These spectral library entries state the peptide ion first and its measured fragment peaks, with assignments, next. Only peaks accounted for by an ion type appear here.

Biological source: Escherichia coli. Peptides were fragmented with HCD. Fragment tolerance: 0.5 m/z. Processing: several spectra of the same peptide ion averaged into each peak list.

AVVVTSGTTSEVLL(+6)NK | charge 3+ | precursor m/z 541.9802
270.28	73	b3+
369.23	34	b4+
380.26	72	y3+
470.17	26	b5+
493.26	100	y4+
494.45	28	y4+ M+1
592.46	91	y5+
715.36	30	b8+
721.51	26	y6+
727.42	28	y14++
808.56	92	y7+
909.56	65	y8+
1154.64	35	y11+
Match probability: 99%